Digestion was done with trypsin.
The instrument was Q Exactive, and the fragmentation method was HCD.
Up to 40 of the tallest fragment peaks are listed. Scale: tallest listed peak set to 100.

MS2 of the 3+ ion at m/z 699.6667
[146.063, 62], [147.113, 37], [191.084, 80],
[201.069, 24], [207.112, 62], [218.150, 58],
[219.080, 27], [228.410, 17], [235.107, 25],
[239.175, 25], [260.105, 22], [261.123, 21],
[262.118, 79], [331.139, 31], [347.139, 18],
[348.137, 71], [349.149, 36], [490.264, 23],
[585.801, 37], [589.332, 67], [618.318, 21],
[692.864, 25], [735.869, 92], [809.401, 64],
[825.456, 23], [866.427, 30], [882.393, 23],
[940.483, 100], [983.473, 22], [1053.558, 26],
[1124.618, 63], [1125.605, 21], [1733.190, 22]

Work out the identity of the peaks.
m/z 147.113: y1 +K
m/z 218.150: y2 +A
m/z 490.264: y5 +NSA
m/z 589.332: y6 +V
m/z 825.456: y8 +HV
m/z 940.483: y9 +D
m/z 1053.558: y10 +I
m/z 1124.618: y11 +A
m/z 735.869: y14++ +SMQ
m/z 809.401: y15++ +F
m/z 866.427: y16++ +N
m/z 983.473: y18++ +SF
m/z 219.080: b2 +MS
m/z 618.318: y12-NH3++
m/z 201.069: b2-H2O
m/z 348.137: b3-H2O
m/z 191.084: a2
m/z 207.112: int(SF-CO)
m/z 235.107: int(SF)
m/z 260.105: int(MQ)
m/z 262.118: int(FN)
m/z 331.139: int(SFN-H2O)
m/z 347.139: int(SMQ)
m/z 349.149: int(SFN)

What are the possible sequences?
MSFNFSMQAIDHVVNSAAK 99%

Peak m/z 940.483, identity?
m/z 940.483 is due to y9, that is, the last 9 residues (DHVVNSAAK), charge 1+.

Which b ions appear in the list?
b2.

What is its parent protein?
Pyruvate dehydrogenase E1 component subunit beta, mitochondrial (PDB1, P32473), residues 117 to 135.